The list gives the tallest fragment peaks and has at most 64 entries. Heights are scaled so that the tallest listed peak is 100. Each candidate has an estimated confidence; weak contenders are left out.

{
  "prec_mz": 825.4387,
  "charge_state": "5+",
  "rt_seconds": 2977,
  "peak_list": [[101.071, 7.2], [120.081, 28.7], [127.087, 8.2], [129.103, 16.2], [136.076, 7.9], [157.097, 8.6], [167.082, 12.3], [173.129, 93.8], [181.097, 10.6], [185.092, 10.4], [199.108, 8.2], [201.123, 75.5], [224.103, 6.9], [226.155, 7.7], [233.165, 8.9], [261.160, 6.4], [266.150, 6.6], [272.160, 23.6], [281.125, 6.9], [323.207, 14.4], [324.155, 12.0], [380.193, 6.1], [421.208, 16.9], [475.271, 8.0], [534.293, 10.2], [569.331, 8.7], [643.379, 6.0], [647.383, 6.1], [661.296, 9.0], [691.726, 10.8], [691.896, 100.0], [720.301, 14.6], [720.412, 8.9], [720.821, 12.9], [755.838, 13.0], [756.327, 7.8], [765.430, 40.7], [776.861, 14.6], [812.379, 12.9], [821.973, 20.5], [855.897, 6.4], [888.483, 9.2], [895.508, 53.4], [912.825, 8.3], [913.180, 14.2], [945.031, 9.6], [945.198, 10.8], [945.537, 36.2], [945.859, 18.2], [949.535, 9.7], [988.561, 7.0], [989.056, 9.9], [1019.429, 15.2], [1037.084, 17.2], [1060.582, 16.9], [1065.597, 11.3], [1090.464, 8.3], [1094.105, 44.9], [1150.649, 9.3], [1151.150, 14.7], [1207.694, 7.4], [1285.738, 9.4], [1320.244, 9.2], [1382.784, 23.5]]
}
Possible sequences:
1. TVAPSTC[Carbamidomethyl]SKPTC[Carbamidomethyl]PPPELLGGPSVFIFPPKPKDTLMISR | probable, 90%
Modified residues: carbamidomethylation on C7 and carbamidomethylation on C12
Molecular formula: C186H300N46O53S3
Calculated mass: 4122.1356 Da
Matched intensity: 72%
Neutral mass: 4122.157 Da
Assignments: [(120.081, "immonium F"), (157.097, "PS-CO internal"), (167.082, "PS-H2O internal"), (173.129, "a2"), (181.097, "PT-H2O internal"), (185.092, "PS internal"), (199.108, "PT internal"), (201.123, "b2"), (226.155, "KP internal"), (233.165, "FI-CO internal"), (261.160, "FI internal"), (272.160, "b3"), (323.207, "PPK internal"), (324.155, "PPE internal"), (421.208, "PPPE internal"), (534.293, "PPPEL internal"), (661.296, "PSTC[Carbamidomethyl]SK internal"), (691.726, "y18(3+)"), (691.896, "y12(2+)"), (720.412, "y6"), (765.430, "y13(2+)"), (821.973, "y14(2+)"), (855.897, "b16(2+)"), (895.508, "y15(2+)"), (945.198, "y26(3+)"), (988.561, "y17(2+)"), (989.056, "y17(2+) M+1"), (1037.084, "y18(2+)"), (1060.582, "y9"), (1065.597, "y19(2+)"), (1094.105, "y20(2+)"), (1150.649, "y21(2+)"), (1151.150, "y21(2+) M+1"), (1285.738, "y11"), (1320.244, "y24(2+)"), (1382.784, "y12")]

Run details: Sample organism: Homo sapiens. Experimental condition: material: brain tumor tissue lysate; treatment: immunoprecipitation with anti-ANXA2 antibody; extract: ANXA2 immunoprecipitate, SDS-PAGE separated. Digestion of the proteins employed trypsin. The fragmentation method was HCD, and the measurements were made on Q Exactive.